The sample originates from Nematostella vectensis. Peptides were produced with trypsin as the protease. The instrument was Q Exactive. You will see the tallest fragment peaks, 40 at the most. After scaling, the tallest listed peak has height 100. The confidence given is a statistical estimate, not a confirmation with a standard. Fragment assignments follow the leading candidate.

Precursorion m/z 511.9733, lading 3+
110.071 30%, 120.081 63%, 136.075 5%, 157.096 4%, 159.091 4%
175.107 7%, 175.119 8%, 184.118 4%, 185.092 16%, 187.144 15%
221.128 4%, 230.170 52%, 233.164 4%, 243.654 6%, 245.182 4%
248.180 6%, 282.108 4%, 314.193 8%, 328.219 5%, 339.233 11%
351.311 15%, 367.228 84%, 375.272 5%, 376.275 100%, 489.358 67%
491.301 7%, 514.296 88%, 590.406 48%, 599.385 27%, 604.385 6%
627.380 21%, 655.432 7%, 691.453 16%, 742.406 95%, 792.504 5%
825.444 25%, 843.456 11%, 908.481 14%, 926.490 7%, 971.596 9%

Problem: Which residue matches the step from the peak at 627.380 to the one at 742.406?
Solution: The gap is 115.026, which matches aspartate (D), residue mass 115.027.

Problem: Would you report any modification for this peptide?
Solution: Yes, the peptide bears a TMT 6/10/11-plex tag on the N-terminus and a TMT 6/10/11-plex tag on K9.

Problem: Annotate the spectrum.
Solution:
376.275 → y1
742.406 → b4
514.296 → b2
367.228 → b1
489.358 → y2
120.081 → imm(F)
230.170 → intact tag
590.406 → y3
110.071 → imm(H)
599.385 → a3
825.444 → b5-H2O
627.380 → b3
691.453 → y4
843.456 → b5
339.233 → a1
314.193 → b3++
926.490 → b6-H2O
792.504 → y5
184.118 → b1++
245.182 → y2++

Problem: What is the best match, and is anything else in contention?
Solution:
  [+229.1629]-HFLDTTTLK[+229.1629] - 99%

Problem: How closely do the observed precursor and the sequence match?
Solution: Against the calculated m/z of 511.9729, the error is +0.8 ppm.